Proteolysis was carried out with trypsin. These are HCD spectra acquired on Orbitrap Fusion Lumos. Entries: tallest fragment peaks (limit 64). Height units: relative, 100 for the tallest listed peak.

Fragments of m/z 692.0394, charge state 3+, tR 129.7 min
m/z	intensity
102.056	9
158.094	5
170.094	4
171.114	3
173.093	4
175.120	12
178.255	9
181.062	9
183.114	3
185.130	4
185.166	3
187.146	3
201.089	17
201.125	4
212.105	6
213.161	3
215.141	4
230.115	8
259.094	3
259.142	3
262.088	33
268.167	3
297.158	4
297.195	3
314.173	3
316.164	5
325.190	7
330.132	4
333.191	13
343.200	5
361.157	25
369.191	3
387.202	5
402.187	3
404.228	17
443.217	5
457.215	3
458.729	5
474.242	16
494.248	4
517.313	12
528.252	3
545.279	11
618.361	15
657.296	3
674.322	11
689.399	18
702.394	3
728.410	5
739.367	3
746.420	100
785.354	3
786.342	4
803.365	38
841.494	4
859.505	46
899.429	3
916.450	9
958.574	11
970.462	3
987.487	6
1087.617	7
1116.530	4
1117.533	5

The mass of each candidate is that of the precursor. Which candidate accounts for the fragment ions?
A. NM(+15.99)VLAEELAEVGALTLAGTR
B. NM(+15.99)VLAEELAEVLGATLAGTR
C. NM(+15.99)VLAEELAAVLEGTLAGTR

Candidate B: NM(+15.99)VLAEELAEVLGATLAGTR.

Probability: 99%
Marked peaks: imm E 102.056 | y1-NH3 158.094 | LG internal 171.114 | AT internal 173.093 | y1 175.120 | LA internal 185.130 | VL-CO internal 185.166 | TL-CO internal 187.146 | AE internal 201.089 | GAT-H2O internal 212.105 | VL internal 213.161 | TL internal 215.141 | GAT internal 230.115 | EE internal 259.094 | y2-NH3 259.142 | b2 262.088 | b3-CH4SO 297.158 | LAE internal 314.173 | y3-NH3 316.164 | AEE internal 330.132 | y3 333.191 | LGAT internal 343.200 | b3 361.157 | y4-NH3 387.202 | y4 404.228 | LAEE internal 443.217 | b4-NH3 457.215 | b4 474.242 | y5 517.313 | b5-NH3 528.252 | b5 545.279 | y6 618.361 | b6-NH3 657.296 | b6 674.322 | y7 689.399 | y8-H2O 728.410 | b7-CH4SO 739.367 | y8 746.420 | b7-H2O 785.354 | b7-NH3 786.342 | b7 803.365 | y9-H2O 841.494 | y9 859.505 | b8-NH3 899.429 | b8 916.450 | y10 958.574 | b9-NH3 970.462 | b9 987.487 | y11 1087.617 | b10 1116.530 | b10 iso1 1117.533